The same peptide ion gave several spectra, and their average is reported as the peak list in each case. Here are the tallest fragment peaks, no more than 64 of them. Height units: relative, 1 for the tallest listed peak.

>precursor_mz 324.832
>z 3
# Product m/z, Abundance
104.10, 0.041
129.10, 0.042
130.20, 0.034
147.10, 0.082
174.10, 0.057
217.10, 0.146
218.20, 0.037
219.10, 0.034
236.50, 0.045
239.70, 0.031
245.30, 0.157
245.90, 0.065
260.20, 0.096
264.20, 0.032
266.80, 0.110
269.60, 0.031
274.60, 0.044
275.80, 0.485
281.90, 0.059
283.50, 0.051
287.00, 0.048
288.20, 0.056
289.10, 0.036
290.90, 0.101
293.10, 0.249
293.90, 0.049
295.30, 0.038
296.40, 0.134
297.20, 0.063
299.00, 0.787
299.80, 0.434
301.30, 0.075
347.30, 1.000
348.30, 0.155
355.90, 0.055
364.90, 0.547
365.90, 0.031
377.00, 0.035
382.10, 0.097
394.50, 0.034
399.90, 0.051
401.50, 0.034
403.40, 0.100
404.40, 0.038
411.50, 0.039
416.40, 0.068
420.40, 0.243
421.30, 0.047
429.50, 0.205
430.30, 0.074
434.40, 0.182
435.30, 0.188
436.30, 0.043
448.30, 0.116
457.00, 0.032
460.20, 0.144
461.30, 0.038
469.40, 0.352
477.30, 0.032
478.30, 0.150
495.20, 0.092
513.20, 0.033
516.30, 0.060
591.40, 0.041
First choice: DEHLMSLK
Estimated probability: 99%
Theoretical neutral mass: 971.4746 Da; Explained intensity: 36%; Source protein: Enterobactin synthase component B (entB, P0ADI4); Organism: Escherichia coli; Stretches of unproven order: none
Labelled peaks:
ion	m/z
y1	147.10
y2	260.20
y3	347.30
y4	478.30
y5	591.40
y5++	296.40
y6++	364.90
y7++	429.50
b3	382.10
b4	495.20
y1-H2O	129.10
y7-H2O++	420.40
a2	217.10
imm. M	104.10

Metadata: The biological source of the sample is Escherichia coli. Tandem mass spectra were obtained by CID. Fragments were measured at unit resolution, so match them within 0.5 m/z.